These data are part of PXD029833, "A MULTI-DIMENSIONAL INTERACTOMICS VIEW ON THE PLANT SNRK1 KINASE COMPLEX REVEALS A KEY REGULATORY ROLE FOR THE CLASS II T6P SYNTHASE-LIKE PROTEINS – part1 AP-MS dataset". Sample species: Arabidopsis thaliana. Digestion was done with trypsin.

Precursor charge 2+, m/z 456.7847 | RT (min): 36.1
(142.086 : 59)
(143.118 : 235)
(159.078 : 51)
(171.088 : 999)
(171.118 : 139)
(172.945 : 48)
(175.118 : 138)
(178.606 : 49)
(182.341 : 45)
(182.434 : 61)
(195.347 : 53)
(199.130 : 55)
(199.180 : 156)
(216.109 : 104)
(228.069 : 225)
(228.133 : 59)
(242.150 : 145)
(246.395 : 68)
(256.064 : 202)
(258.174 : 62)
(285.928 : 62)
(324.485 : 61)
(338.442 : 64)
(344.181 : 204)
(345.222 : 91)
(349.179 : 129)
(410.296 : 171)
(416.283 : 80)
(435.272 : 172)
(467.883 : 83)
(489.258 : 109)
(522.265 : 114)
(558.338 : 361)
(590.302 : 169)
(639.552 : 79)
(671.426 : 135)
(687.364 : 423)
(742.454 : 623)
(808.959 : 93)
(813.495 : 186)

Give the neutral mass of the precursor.
Applying (m/z − 1.00728) × 2 yields 911.555 Da.

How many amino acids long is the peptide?
It contains 9 residues.

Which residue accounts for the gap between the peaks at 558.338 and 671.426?
The spacing of 113.088 matches leucine or isoleucine (L/I), whose residue mass is 113.084.

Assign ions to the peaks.
742.454: y7+, 558.338: y5+, 143.118: a2+, 813.495: y8+, 242.150: b3+, 175.118: y1+, 671.426: y6+, 345.222: y3+

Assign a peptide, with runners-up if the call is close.
VAALNVLGR
Confidence: near certain

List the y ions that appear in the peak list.
y1, y3, y5, y6, y7 and y8.

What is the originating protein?
(thale cress) hypothetical protein (AT9943_LOCUS9500, A0A7G2EDV5), residues 300 to 308; the same sequence is also encoded elsewhere (other genes: 2).